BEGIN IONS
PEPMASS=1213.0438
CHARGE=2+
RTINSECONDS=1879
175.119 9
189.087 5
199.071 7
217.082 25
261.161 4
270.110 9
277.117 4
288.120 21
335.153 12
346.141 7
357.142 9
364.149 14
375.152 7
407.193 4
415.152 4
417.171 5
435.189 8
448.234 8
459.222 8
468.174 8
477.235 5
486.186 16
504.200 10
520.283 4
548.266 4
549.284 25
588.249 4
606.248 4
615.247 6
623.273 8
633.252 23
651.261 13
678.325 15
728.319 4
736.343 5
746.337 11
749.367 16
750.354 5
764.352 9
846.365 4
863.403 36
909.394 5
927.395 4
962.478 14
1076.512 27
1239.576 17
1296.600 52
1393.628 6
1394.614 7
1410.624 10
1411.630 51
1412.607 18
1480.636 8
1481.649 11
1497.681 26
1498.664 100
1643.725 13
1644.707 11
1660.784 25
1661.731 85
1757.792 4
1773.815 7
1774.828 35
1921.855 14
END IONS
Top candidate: SEASEFLYSN[Deamidated]GYNVNAETLC[Carbamidomethyl]R, firm
Chemical formula: C103H153N27O39S | Calculated mass: 2424.0540 Da | Matched intensity: 83% | Bonds covered: 19 of 20
Marked peaks:
| m/z | ion |
|---|---|
| 175.119 | y1 |
| 335.153 | y2 |
| 448.234 | y3 |
| 549.284 | y4 |
| 678.325 | y5 |
| 749.367 | y6 |
| 863.403 | y7 |
| 962.478 | y8 |
| 1076.512 | y9 |
| 1239.576 | y10 |
| 1296.600 | y11 |
| 1411.630 | y12 |
| 1498.664 | y13 |
| 1661.731 | y14 |
| 1774.828 | y15 |
| 1921.855 | y16 |
| 217.082 | b2 |
| 288.120 | b3 |
| 375.152 | b4 |
| 504.200 | b5 |
| 651.261 | b6 |
| 764.352 | b7 |
| 927.395 | b8 |
| 846.365 | y7-NH3 |
| 1393.628 | y12-H2O |
| 1394.614 | y12-NH3 |
| 1480.636 | y13-H2O |
| 1481.649 | y13-NH3 |
| 1643.725 | y14-H2O |
| 1644.707 | y14-NH3 |
| 1757.792 | y15-NH3 |
| 199.071 | b2-H2O |
| 270.110 | b3-H2O |
| 357.142 | b4-H2O |
| 486.186 | b5-H2O |
| 633.252 | b6-H2O |
| 746.337 | b7-H2O |
| 909.394 | b8-H2O |
| 189.087 | a2 |
| 261.161 | FL internal |
| 277.117 | EF internal |
| 346.141 | SEF-H2O internal |
| 364.149 | SEF internal |
| 435.189 | ASEF internal |
| 477.235 | SEFL internal |

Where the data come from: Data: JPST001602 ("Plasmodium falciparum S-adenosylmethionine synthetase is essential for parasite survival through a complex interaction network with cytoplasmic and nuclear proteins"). Sample details: organism: Plasmodium falciparum; strain: NF54; extract: streptavidin pull-down of biotinylated proteins; method: nanoLC-MS/MS Orbitrap Exploris 480 DDA positive mode. enzyme=trypsin. Ions fragmented via HCD.